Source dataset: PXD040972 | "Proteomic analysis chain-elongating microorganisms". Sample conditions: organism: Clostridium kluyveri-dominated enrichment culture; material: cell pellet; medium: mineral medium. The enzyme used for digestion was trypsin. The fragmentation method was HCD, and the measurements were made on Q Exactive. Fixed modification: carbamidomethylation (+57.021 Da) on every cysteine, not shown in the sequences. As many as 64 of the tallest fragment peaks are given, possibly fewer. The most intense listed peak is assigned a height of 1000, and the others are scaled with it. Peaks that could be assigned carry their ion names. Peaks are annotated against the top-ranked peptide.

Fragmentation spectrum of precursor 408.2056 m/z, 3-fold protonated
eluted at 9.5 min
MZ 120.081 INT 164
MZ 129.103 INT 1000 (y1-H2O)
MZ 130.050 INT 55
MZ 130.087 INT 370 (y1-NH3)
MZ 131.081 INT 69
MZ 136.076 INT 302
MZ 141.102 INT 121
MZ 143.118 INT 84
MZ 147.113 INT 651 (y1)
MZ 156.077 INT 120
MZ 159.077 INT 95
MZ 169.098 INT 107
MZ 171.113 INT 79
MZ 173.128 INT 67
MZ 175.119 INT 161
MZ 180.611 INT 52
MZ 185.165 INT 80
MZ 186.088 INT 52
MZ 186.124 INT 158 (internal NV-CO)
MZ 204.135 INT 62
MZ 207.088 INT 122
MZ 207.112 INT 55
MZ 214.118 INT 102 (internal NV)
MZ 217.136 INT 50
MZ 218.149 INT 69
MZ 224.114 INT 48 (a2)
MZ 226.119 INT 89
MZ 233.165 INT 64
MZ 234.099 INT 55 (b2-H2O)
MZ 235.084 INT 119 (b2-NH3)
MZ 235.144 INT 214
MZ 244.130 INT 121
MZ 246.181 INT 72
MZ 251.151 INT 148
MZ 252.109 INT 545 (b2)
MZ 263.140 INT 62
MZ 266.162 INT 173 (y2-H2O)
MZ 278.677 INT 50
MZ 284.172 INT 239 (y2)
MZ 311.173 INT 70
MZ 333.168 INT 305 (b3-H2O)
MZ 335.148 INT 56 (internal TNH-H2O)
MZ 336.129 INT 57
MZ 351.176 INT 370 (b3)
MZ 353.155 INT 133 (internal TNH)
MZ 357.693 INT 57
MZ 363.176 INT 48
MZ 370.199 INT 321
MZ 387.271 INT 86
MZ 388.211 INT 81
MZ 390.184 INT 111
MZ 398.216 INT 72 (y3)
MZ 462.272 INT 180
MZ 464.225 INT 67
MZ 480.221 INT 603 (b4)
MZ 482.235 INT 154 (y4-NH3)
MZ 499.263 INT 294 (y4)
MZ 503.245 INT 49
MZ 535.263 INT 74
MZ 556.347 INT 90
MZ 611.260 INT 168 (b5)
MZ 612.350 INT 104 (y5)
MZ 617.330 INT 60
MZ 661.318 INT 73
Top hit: HNVEMITNHK (prob. 99%)
PTMs: none | Chemical formula: C51H83N17O16S | Monoisotopic mass: 1221.5924 Da | Error: +2.1 ppm | Matched intensity: 58% | Backbone bonds with an ion: 8 of 9 | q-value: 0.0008 | Residues the ladder does not order: H1-N2